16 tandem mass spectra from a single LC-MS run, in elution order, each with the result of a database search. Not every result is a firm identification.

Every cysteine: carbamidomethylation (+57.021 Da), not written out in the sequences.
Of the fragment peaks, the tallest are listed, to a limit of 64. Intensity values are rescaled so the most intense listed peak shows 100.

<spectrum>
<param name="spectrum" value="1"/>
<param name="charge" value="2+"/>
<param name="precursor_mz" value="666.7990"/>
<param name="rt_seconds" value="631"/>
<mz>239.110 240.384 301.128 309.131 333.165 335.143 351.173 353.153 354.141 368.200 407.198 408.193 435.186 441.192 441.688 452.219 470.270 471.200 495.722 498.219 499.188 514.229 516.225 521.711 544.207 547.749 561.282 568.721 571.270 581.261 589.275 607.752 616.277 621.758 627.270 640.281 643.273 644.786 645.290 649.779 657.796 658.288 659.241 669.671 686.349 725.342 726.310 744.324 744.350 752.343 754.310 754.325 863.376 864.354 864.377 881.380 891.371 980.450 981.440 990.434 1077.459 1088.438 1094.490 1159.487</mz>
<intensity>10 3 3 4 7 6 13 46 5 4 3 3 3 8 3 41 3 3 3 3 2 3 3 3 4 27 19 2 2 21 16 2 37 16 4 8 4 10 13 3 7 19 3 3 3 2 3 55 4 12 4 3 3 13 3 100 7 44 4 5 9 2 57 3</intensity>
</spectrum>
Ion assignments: [(581.261, "y4+"), (744.324, "y5+"), (980.450, "y7+"), (1094.490, "y8+"), (547.749, "y8++"), (616.277, "y9++"), (239.110, "b2+"), (353.153, "b3+"), (452.219, "b4+"), (589.275, "b5+"), (752.343, "b6+"), (881.380, "b7+"), (441.192, "b7++"), (498.219, "b8++"), (726.310, "y5-H2O+"), (1077.459, "y8-NH3+"), (335.143, "b3-H2O+"), (571.270, "b5-H2O+"), (863.376, "b7-H2O+"), (864.354, "b7-NH3+"), (561.282, "a5+"), (657.796, "precursor-H2O++"), (658.288, "precursor-NH3++"), (301.128, "int(HY)"), (351.173, "int(HNV)"), (544.207, "int(HYEN)"), (864.377, "b7-H2O+ M+1")]
Possible identities:
1) THNVHYENYR 99%
Formula: C58H81N19O18
Precursor neutral mass: 1331.583 Da

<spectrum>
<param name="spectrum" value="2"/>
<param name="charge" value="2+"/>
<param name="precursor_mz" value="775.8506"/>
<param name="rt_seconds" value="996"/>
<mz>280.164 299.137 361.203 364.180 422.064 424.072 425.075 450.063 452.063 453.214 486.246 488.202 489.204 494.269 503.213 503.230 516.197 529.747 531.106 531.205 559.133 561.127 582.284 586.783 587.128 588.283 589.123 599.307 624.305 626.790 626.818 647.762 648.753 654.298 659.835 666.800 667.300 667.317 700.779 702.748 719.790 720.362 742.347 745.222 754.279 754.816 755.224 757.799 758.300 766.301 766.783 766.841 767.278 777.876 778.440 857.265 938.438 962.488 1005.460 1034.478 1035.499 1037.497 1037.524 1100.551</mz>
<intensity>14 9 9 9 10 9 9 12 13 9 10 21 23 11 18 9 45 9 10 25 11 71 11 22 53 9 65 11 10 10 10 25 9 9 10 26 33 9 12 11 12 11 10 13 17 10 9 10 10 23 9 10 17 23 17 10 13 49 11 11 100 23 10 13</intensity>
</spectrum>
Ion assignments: [(494.269, "y4+"), (1035.499, "y9+"), (586.783, "y10++"), (666.800, "y11++"), (516.197, "b4+"), (488.202, "a4+"), (766.841, "precursor-H2O++"), (667.300, "y11++ M+1")]
Possible identities:
1) FACHPDTVEGVYR 80%
2) something else 20%
Precursor neutral mass: 1549.687 Da

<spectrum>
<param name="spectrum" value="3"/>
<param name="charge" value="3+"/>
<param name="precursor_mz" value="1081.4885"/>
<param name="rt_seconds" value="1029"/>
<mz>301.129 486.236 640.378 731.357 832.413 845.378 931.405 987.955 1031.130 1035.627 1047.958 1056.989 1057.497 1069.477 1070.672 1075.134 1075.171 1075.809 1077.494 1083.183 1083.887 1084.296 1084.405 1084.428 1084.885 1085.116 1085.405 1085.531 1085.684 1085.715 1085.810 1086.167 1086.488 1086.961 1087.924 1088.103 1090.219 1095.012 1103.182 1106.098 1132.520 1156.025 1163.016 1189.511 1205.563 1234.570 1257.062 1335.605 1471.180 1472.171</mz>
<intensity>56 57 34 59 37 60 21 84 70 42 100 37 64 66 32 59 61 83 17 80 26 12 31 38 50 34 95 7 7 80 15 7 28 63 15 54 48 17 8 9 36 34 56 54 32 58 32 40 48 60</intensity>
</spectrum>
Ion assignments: [(731.357, "y6+"), (832.413, "y7+"), (1077.494, "y10+"), (987.955, "y18++"), (1156.025, "y21++"), (1471.180, "y27++"), (301.129, "b2+"), (931.405, "b8+"), (845.378, "b15++"), (1205.563, "b22++"), (1189.511, "y11-NH3+"), (1047.958, "y19-NH3++"), (1075.171, "precursor-H2O+++")]
Possible identities:
1) YHSQSTQVQAHPHSTAFQESASTPETWAK selected as M+1 60%
2) something else 40%
Precursor neutral mass: 3241.444 Da (M+1 peak)

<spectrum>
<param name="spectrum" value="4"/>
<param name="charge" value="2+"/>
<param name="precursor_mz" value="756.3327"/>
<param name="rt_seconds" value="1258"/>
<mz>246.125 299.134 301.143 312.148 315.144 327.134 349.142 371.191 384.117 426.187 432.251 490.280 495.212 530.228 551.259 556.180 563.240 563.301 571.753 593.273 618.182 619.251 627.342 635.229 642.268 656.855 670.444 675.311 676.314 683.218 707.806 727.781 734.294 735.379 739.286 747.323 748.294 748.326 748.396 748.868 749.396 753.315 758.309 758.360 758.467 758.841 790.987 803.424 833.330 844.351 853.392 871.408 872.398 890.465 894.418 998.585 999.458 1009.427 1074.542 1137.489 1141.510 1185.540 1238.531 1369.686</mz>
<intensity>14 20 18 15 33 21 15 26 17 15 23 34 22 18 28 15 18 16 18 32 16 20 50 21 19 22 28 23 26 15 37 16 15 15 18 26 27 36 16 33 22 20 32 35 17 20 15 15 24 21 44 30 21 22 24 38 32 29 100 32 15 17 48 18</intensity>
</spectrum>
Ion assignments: [(490.280, "y4+"), (627.342, "y5+"), (871.408, "y7+"), (999.458, "y8+"), (1185.540, "y9+"), (593.273, "y9++"), (327.134, "b2+"), (853.392, "y7-H2O+"), (299.134, "a2+"), (747.323, "precursor-H2O++")]
Possible identities:
1) YYWQEN(+0.98)HLETK 95%
Formula: C70H94N16O22
Precursor neutral mass: 1510.651 Da

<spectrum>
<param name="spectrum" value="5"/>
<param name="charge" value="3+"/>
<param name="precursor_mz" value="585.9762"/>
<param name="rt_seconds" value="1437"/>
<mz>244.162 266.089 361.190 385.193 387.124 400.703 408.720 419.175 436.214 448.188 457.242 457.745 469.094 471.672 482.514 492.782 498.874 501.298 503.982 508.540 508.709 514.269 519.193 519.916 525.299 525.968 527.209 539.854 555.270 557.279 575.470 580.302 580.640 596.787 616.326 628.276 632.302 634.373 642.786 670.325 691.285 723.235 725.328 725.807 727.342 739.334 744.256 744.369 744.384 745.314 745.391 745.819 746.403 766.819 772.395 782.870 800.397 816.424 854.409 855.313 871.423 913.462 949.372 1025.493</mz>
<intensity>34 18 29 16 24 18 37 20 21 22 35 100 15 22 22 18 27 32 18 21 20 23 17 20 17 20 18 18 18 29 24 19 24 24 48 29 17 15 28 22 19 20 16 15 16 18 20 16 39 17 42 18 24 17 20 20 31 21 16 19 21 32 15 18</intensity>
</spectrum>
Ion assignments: [(244.162, "y2+"), (501.298, "y5+"), (616.326, "y6+"), (744.384, "y7+"), (632.302, "b6+"), (800.397, "b8+"), (400.703, "b8++"), (913.462, "b9+"), (457.242, "b9++"), (727.342, "y7-NH3+"), (580.302, "precursor-NH3+++"), (580.640, "precursor-NH3+++ M+1")]
Possible identities:
1) PGPHKDPALVQDSGLPK 85%
2) something else 15%
Formula: C78H126N22O24
Precursor neutral mass: 1754.907 Da

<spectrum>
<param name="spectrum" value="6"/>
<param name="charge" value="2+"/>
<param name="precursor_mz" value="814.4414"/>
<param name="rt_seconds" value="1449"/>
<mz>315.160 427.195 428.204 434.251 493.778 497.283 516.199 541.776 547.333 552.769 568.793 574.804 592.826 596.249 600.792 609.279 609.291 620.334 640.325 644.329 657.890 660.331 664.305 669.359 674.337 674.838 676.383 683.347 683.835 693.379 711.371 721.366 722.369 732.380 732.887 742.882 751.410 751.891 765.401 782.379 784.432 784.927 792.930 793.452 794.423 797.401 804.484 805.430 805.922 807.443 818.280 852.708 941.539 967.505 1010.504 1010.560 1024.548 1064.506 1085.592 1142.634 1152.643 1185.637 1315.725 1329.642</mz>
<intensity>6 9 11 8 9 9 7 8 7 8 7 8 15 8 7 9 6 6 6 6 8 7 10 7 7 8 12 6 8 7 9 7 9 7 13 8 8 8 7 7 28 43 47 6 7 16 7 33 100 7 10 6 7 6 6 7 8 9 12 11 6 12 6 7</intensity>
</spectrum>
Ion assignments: no ion series assigned
Possible identities: unassigned
Precursor neutral mass: 1626.868 Da

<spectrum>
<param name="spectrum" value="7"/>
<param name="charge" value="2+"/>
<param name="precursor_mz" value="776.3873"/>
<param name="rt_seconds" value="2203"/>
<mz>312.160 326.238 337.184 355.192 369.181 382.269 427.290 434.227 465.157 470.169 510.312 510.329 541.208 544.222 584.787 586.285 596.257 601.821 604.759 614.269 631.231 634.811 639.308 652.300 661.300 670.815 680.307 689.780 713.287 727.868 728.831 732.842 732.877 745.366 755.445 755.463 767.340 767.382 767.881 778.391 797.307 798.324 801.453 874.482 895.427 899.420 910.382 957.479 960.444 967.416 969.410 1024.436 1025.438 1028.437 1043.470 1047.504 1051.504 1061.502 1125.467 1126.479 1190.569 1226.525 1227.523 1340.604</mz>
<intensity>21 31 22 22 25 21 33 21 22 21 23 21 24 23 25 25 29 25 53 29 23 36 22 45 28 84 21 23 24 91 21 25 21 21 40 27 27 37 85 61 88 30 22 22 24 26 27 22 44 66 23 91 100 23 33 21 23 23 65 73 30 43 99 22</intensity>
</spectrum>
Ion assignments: [(797.307, "y6+"), (910.382, "y7+"), (967.416, "y8+"), (1024.436, "y9+"), (1125.467, "y10+"), (1226.525, "y11+"), (326.238, "b3+"), (427.290, "b4+"), (755.463, "b8+"), (960.444, "y9-CH4SO+"), (604.759, "y11-H2O++"), (661.300, "y12-H2O++"), (510.329, "b5-H2O+"), (767.382, "precursor-H2O++"), (767.881, "precursor-NH3++"), (1025.438, "y9+ M+1"), (1126.479, "y10+ M+1")]
Possible identities:
1) VILTTGGIDDM(+15.99)CLK 80%
2) something else 20%
Precursor neutral mass: 1550.760 Da

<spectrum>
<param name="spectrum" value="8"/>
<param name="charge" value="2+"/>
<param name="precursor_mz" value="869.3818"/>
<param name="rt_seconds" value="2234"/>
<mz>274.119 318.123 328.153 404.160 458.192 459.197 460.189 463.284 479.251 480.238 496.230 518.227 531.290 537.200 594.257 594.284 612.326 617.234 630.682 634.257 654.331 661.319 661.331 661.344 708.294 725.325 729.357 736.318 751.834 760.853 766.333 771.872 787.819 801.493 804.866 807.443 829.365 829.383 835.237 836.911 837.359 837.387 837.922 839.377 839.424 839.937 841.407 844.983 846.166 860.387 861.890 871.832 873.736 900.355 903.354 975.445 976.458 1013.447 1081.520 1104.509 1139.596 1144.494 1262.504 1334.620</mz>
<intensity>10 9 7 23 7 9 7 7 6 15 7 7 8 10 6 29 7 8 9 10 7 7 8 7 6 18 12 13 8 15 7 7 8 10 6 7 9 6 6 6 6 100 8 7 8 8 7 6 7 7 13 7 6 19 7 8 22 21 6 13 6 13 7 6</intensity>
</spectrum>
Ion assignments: [(480.238, "y4+"), (594.284, "y5+"), (725.325, "y6+"), (1104.509, "y9+"), (1334.620, "y11+"), (404.160, "b4+"), (634.257, "b6+"), (900.355, "b8+"), (1013.447, "b9+"), (1144.494, "b10+"), (661.331, "y6-CH4SO+"), (708.294, "y6-NH3+"), (751.834, "y13-NH3++"), (617.234, "b6-NH3+"), (787.819, "b14-NH3++"), (837.387, "precursor-CH4SO++"), (860.387, "precursor-H2O++"), (496.230, "int(HLMN)")]
Possible identities:
1) MSGQMVEHLMNSVM(+15.99)K 65%
2) something else 35%
Precursor neutral mass: 1736.749 Da

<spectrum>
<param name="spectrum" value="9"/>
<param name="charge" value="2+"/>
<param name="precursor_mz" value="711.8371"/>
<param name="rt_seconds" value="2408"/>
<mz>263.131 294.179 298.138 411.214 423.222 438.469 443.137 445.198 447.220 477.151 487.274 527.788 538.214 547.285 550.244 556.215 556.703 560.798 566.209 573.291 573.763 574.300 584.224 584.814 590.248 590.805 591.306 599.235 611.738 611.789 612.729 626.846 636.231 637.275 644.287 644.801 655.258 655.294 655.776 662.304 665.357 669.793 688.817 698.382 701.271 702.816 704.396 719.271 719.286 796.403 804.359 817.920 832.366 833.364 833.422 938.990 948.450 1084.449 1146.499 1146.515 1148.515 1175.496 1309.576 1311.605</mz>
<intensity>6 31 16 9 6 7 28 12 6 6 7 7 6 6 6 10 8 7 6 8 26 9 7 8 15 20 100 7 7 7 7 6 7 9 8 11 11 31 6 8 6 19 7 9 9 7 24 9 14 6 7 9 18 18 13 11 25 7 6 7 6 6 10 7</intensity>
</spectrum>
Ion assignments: [(294.179, "y2+"), (423.222, "y3+"), (591.306, "y5+"), (704.396, "y6+"), (833.422, "y7+"), (948.450, "y8+"), (1146.515, "y10+"), (573.763, "y10++"), (1309.576, "y11+"), (655.294, "y11++"), (590.248, "b5+"), (719.286, "b6+"), (832.366, "b7+"), (573.291, "y5-H2O+"), (701.271, "b6-H2O+"), (298.138, "int(PAE)"), (443.137, "int(S(-18.01)EDE)"), (833.364, "b7+ M+1")]
Possible identities:
1) LYS(-18.01)EDELPAEFK 50%
2) LYSE(-18.01)DELPAEFK 35%
3) something else 15%
Same sequence; the site is what is uncertain.
Precursor neutral mass: 1421.660 Da

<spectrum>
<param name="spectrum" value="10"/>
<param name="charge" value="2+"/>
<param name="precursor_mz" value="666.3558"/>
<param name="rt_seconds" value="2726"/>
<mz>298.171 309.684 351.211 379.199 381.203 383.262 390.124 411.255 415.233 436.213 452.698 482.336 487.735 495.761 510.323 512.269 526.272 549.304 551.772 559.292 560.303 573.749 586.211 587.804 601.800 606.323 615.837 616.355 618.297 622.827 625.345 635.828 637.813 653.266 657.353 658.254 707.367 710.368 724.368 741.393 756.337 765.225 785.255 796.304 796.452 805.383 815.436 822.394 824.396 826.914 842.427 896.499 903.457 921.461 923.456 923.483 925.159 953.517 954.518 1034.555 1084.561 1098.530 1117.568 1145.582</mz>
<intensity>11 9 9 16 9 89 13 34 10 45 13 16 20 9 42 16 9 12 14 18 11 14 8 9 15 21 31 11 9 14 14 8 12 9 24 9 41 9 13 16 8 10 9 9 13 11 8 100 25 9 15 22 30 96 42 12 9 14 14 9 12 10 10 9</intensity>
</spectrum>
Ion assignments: [(379.199, "y3+"), (436.213, "y4+"), (549.304, "y5+"), (606.323, "y6+"), (707.367, "y7+"), (822.394, "y8+"), (921.461, "y9+"), (1034.555, "y10+"), (1117.568, "y11+"), (559.292, "y11++"), (615.837, "y12++"), (298.171, "b3+"), (411.255, "b4+"), (510.323, "b5+"), (625.345, "b6+"), (896.499, "b9+"), (953.517, "b10+"), (1084.561, "b11+"), (903.457, "y9-H2O+"), (383.262, "a4+"), (657.353, "precursor-H2O++"), (954.518, "b10+ M+1")]
Possible identities:
1) TLT(-18.01)IVDTGIGMTK 80%
2) something else 20%
Precursor neutral mass: 1330.697 Da

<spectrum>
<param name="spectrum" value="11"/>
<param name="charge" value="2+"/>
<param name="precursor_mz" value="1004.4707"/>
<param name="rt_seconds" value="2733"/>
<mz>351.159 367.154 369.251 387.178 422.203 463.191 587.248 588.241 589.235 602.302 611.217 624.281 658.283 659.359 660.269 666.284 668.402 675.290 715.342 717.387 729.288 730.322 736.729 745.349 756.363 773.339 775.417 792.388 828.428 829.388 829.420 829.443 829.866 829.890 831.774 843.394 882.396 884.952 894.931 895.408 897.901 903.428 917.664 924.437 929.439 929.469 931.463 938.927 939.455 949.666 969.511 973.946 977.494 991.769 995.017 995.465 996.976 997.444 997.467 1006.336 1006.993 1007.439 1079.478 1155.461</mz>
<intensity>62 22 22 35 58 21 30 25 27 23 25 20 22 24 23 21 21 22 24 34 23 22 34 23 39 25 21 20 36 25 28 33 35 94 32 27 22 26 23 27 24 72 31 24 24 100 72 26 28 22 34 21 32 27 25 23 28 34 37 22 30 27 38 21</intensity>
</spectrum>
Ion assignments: [(422.203, "y4+"), (624.281, "y6+"), (1079.478, "y11+"), (668.402, "b6+"), (828.428, "b7+"), (929.469, "b8+"), (829.388, "b16++"), (929.439, "b18-H2O++"), (995.465, "precursor-H2O++")]
Possible identities:
1) TLKPDICTPPSSSMAAFAN 80%
2) something else 20%
Precursor neutral mass: 2006.927 Da

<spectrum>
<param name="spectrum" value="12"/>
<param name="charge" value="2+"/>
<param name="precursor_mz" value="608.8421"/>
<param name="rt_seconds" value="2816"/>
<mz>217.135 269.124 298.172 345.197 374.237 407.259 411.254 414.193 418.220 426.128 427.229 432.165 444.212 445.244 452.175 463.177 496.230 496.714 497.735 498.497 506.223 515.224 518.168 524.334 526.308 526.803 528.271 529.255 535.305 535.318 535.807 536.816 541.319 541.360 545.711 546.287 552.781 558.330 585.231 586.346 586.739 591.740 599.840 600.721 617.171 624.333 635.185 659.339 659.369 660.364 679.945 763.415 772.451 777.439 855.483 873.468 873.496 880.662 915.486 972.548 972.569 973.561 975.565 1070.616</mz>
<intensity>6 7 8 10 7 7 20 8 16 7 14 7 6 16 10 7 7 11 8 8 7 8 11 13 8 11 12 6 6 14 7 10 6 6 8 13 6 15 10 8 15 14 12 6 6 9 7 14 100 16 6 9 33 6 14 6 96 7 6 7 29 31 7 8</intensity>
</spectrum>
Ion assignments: [(546.287, "y5+"), (659.369, "y6+"), (772.451, "y7+"), (873.496, "y8+"), (972.569, "y9+"), (535.318, "y10++"), (445.244, "b4+"), (558.330, "b5+"), (529.255, "y5-NH3+"), (855.483, "y8-H2O+"), (526.308, "y10-H2O++"), (526.803, "y10-NH3++"), (427.229, "b4-H2O+"), (217.135, "a2+"), (599.840, "precursor-H2O++")]
Possible identities:
1) FPVTILQN(+0.98)GVK 98%
Formula: C57H93N13O16
Precursor neutral mass: 1215.670 Da

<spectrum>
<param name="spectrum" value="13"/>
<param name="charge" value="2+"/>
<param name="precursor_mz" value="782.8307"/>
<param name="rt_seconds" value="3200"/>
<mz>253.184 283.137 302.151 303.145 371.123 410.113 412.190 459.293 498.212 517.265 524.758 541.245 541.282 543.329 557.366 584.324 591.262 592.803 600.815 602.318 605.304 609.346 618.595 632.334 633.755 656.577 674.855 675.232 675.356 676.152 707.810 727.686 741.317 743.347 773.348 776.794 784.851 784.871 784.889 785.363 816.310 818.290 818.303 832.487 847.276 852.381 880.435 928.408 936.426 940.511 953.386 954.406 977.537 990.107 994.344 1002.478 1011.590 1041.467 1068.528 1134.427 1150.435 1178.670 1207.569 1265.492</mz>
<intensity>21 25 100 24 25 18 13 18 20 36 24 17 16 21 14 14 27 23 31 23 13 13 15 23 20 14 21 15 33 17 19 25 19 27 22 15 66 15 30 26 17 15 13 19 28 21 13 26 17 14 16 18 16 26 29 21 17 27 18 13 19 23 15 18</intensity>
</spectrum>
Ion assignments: [(410.113, "y3+"), (675.232, "y6+"), (847.276, "y8+"), (994.344, "y9+"), (1150.435, "y11+"), (302.151, "b3+")]
Possible identities:
1) GMLLGVFDGHAGCAC 85%
2) something else 15%
Formula: C65H101N19O20S3
Precursor neutral mass: 1563.647 Da

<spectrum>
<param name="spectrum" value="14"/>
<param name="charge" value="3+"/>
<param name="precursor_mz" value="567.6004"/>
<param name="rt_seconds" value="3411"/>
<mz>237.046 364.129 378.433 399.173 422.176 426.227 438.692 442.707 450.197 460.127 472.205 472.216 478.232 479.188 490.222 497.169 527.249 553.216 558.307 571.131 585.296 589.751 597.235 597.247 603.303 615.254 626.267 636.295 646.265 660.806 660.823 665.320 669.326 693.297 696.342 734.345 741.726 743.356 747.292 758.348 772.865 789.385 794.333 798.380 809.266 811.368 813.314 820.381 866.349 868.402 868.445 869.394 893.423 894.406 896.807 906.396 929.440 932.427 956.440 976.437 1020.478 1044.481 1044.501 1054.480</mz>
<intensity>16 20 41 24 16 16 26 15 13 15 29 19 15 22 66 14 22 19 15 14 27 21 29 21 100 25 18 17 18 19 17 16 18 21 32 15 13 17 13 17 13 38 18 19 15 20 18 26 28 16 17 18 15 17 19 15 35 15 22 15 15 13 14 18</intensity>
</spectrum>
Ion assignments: [(490.222, "y4+"), (603.303, "y5+"), (789.385, "y6+"), (669.326, "y11++"), (615.254, "b5+"), (811.368, "b7+"), (472.216, "y4-H2O+"), (585.296, "y5-H2O+"), (956.440, "y8-NH3+"), (478.232, "y8-H2O++"), (660.823, "y11-NH3++"), (734.345, "y12-NH3++"), (597.247, "b5-H2O+"), (794.333, "b7-NH3+"), (894.406, "b8-H2O+"), (399.173, "int(FNH)")]
Possible identities:
1) DTFNHLT(-18.01)TWLEDAR 20%
2) DTFNHLTT(-18.01)WLEDAR 10%
3) something else 70%
Same sequence; the site is what is uncertain.
Precursor neutral mass: 1699.779 Da

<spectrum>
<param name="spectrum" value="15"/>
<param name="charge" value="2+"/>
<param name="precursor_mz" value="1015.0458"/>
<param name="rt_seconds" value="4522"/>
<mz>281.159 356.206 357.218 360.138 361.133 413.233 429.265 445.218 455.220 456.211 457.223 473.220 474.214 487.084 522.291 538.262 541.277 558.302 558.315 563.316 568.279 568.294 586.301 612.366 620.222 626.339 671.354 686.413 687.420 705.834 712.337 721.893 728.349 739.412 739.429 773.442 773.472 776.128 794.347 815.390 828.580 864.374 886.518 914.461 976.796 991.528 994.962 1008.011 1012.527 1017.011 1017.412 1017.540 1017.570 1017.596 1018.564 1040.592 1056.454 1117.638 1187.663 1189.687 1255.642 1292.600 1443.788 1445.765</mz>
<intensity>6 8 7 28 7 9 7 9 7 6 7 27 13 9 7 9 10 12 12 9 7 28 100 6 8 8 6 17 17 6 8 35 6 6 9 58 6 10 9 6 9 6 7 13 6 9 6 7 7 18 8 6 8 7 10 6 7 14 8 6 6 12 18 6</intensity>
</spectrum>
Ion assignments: [(686.413, "y6+"), (773.442, "y7+"), (886.518, "y8+"), (1017.570, "y9+"), (1187.663, "y11+"), (721.893, "y14++"), (360.138, "b3+"), (473.220, "b4+"), (586.301, "b5+"), (1255.642, "b12+"), (568.294, "b5-H2O+"), (687.420, "y6+ M+1")]
Possible identities:
1) ETELLPSAAVMISPSLITR selected as M+1 90%
Formula: C89H154N22O29S
Precursor neutral mass: 2028.077 Da (M+1 peak)

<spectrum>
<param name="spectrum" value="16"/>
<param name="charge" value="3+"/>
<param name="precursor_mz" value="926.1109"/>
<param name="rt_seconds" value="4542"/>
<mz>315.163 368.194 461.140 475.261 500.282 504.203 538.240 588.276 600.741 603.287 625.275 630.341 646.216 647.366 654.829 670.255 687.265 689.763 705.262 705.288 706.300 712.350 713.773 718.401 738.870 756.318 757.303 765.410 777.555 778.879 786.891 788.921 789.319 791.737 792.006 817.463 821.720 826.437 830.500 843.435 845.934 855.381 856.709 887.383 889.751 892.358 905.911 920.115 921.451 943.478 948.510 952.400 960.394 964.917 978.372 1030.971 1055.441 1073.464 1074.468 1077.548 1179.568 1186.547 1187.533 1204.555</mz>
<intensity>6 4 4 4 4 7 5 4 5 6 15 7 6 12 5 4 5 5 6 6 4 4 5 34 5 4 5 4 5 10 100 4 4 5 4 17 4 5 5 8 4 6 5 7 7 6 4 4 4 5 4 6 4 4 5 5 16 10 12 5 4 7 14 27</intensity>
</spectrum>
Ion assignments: [(647.366, "y6+"), (718.401, "y7+"), (817.463, "y8+"), (948.510, "y9+"), (1077.548, "y10+"), (786.891, "y15++"), (843.435, "y16++"), (315.163, "b3+"), (1204.555, "b10+"), (630.341, "y6-NH3+"), (687.265, "b6-H2O+"), (1073.464, "b9-H2O+"), (1186.547, "b10-H2O+"), (1187.533, "b10-NH3+"), (920.115, "precursor-H2O+++"), (500.282, "int(WSLL)"), (504.203, "int(TEWS)"), (625.275, "int(PPATEE)"), (1074.468, "b9-H2O+ M+1")]
Possible identities:
1) SLNCTEWSLLPPATEEMVAQSSVVK 90%
Formula: C120H194N30O41S2
Precursor neutral mass: 2775.311 Da

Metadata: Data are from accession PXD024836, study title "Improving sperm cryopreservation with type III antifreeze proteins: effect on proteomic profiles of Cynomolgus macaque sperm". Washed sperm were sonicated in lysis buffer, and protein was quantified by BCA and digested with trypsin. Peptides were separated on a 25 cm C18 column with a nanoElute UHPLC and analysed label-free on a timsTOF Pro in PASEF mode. Recorded for this sample: organism: Macaca fascicularis; material: sperm. The proteins underwent trypsin digestion. Source instrument: timsTOF Pro.